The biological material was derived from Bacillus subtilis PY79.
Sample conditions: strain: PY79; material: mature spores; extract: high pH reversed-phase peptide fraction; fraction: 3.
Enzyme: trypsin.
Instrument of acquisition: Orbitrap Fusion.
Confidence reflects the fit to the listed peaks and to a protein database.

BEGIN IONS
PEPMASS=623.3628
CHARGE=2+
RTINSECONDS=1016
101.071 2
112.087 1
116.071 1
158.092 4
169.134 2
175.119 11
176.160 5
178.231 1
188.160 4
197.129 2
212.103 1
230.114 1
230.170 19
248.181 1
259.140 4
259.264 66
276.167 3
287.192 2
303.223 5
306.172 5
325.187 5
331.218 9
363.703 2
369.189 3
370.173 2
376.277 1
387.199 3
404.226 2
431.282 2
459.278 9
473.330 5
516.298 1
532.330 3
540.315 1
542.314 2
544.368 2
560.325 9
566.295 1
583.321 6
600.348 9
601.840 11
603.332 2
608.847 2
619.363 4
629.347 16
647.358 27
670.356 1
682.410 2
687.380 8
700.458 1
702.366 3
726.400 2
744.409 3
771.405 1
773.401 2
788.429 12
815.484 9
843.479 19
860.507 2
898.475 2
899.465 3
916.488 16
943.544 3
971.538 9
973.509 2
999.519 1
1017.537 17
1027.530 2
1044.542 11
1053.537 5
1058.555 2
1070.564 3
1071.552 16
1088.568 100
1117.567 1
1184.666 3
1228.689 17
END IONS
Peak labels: 101.071 = imm. Q, 230.170 = cleaved tag, 303.223 = a1+, 331.218 = b1+, 376.277 = y1+, 431.282 = a2+, 459.278 = b2+, 473.330 = y2+, 544.368 = y3+, 702.366 = b4+, 773.401 = b5+
Likeliest peptide: [TMT6plex]-TQNEAPK[TMT6plex], 90%
Chemical formula: C48[13C]8H94N12[15N]2O17
Theoretical neutral mass: 1244.7130 Da
Precursor mass error: -1.6 ppm
Intensity explained: 10%
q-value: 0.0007
Species: Bacillus subtilis
Stretches of unproven order: N3-E4
Probably co-isolated: [TMT6plex]-TQTSPVQTR, charge 2, m/z 623.85; its peaks: 175.119 = y1+, 276.167 = y2+, 404.226 = y3+, 560.325 = b3+, 600.348 = y5+, 647.358 = b4+, 687.380 = y6+, 744.409 = b5+, 788.429 = y7+, 843.479 = b6+, 916.488 = y8+, 971.538 = b7+